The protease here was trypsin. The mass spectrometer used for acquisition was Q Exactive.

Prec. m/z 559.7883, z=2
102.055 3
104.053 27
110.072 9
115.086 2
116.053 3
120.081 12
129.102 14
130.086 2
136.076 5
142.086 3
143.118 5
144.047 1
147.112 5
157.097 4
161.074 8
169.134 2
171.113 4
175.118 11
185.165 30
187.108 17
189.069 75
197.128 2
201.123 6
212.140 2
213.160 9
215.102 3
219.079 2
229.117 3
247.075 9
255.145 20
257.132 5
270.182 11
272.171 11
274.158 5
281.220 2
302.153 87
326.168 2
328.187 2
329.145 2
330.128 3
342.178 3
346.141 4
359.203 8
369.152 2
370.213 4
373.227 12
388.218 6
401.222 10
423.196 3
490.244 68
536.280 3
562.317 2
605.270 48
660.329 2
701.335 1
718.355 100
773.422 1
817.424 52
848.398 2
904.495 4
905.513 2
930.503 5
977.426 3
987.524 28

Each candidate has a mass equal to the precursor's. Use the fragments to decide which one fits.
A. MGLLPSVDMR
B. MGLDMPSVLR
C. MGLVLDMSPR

C
b and y ions matched: 6 for A, 6 for B and 12 for C.

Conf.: 0.99
Explained peaks: 175.118: y1, 272.171: y2, 359.203: y3, 490.244: y4, 605.270: y5, 718.355: y6, 817.424: y7, 930.503: y8, 987.524: y9, 189.069: b2, 302.153: b3, 401.222: b4, 255.145: y2-NH3, 342.178: y3-NH3, 701.335: y6-NH3, 161.074: a2, 274.158: a3, 373.227: a4, 143.118: internal GL-CO, 171.113: internal GL, 185.165: internal LV-CO, 201.123: internal LD-CO, 213.160: internal LV, 219.079: internal MS, 229.117: internal LD, 247.075: internal DM, 270.182: internal GLV, 328.187: internal VLD, 104.053: imm(M)